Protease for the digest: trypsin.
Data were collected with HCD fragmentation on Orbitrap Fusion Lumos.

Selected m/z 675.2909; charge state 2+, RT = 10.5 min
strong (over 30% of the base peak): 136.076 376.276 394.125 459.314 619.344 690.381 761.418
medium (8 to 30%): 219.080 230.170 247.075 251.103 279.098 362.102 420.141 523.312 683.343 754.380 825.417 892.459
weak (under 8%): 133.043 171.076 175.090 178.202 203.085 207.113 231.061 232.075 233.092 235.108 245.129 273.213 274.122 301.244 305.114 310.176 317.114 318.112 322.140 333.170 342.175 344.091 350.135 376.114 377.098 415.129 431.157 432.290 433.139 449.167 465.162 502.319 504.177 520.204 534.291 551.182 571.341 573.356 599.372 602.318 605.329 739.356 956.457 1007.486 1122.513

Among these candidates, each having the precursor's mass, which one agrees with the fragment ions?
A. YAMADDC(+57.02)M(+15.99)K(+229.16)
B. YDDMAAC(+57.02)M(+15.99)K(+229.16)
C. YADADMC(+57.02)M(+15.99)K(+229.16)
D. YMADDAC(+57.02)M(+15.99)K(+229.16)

Choice B, YDDMAAC(+57.02)M(+15.99)K(+229.16).

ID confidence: near certain
Annotated peaks:
ion	m/z
y4-CH4SO	690.381
b3	394.125
y3-CH4SO	619.344
y5-CH4SO	761.418
immonium Y	136.076
y1	376.276
y2-CH4SO	459.314
y4	754.380
y3	683.343
b2	279.098
tag ion	230.170
y2	523.312
y5	825.417
int DDM	362.102
a2	251.103
y6-CH4SO	892.459
y7-CH4SO	1007.486
int DMA	318.112
int DDMA	433.139
y8-CH4SO	1122.513
b3-H2O	376.114
immonium C(cam)	133.043
int MAA	274.122
y6	956.457